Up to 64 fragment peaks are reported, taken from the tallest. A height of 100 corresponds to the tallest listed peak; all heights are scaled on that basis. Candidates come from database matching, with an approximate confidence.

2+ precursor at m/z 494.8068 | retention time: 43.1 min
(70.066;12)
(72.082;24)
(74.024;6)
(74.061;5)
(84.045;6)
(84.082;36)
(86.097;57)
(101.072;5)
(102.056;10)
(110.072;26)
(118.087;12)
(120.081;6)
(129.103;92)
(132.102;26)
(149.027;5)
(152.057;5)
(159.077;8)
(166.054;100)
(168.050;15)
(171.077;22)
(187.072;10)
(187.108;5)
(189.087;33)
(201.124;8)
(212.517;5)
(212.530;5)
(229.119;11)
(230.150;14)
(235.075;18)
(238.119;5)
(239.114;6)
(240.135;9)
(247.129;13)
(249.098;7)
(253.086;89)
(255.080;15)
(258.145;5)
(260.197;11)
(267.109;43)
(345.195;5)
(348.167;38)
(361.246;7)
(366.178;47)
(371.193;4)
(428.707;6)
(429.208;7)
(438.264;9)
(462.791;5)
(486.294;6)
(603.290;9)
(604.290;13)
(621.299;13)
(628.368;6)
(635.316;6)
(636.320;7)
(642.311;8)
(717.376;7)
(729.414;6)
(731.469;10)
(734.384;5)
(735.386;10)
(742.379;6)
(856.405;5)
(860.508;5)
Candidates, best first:
#1 KEVATVTKL - 0.70
#2 KEILSGTKL - 0.25
The evidence is split between these peptides.
Observed mass: 987.599 Da
Fragment matches (best match):
(70.066;12) <none>
(72.082;24) <imm(V)>
(74.024;6) <none>
(74.061;5) <imm(T)>
(84.045;6) <imm(E-H2O)>
(84.082;36) <imm(K-NH3)>
(86.097;57) <imm(L/I)>
(101.072;5) <none>
(102.056;10) <imm(E)>
(110.072;26) <none>
(118.087;12) <none>
(120.081;6) <none>
(129.103;92) <none>
(132.102;26) <y_1+>
(149.027;5) <none>
(152.057;5) <none>
(159.077;8) <none>
(166.054;100) <none>
(168.050;15) <none>
(171.077;22) <none>
(187.072;10) <none>
(187.108;5) <none>
(189.087;33) <none>
(201.124;8) <none>
(212.517;5) <none>
(212.530;5) <none>
(229.119;11) <none>
(230.150;14) <a_2+>
(235.075;18) <none>
(238.119;5) <none>
(239.114;6) <none>
(240.135;9) <b_2-H2O+>
(247.129;13) <none>
(249.098;7) <none>
(253.086;89) <none>
(255.080;15) <none>
(258.145;5) <b_2+>
(260.197;11) <y_2+>
(267.109;43) <none>
(345.195;5) <none>
(348.167;38) <none>
(361.246;7) <y_3+>
(366.178;47) <none>
(371.193;4) <none>
(428.707;6) <none>
(429.208;7) <none>
(438.264;9) <none>
(462.791;5) <none>
(486.294;6) <p-NH3++>
(603.290;9) <none>
(604.290;13) <none>
(621.299;13) <none>
(628.368;6) <b_6+>
(635.316;6) <none>
(636.320;7) <none>
(642.311;8) <none>
(717.376;7) <none>
(729.414;6) <b_7+>
(731.469;10) <y_7+>
(734.384;5) <none>
(735.386;10) <none>
(742.379;6) <none>
(856.405;5) <none>
(860.508;5) <y_8+>

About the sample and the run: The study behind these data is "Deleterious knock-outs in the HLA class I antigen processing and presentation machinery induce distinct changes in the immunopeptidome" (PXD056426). The sample derives from Homo sapiens. Note that the peptides were measured with no protease digestion. Mass spectrometer: Q Exactive HF. Fragmentation method: HCD.